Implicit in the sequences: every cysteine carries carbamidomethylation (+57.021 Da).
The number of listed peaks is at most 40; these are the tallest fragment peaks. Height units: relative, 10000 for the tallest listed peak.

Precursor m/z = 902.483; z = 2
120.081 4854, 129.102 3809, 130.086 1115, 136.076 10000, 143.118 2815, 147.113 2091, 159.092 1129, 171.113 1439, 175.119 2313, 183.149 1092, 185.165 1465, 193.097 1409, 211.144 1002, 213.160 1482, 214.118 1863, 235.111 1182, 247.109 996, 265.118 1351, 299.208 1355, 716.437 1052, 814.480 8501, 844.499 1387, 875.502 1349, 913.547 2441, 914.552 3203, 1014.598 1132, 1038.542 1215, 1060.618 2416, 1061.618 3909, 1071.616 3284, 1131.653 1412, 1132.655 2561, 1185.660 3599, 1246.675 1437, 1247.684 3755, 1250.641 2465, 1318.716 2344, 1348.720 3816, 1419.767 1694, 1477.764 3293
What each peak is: 175.119 y1 +R; 716.437 y6; 844.499 y7 +Q; 1014.598 y9 +GL; 1071.616 y10 +G; 1185.660 y11 +N; 1348.720 y12 +Y; 1477.764 y13 +E; 214.118 b3 +GVG; 129.102 a2; 136.076 Y immonium
Assignment: GVGIEYNGGLQLESVLR
Assignment confidence: confident
Also possible: -
Molecular formula: C79H130N22O26
Bonds covered: 9 of 16

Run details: The peptides come from proteins digested with trypsin. How were the spectra acquired? On Q Exactive HF, using HCD.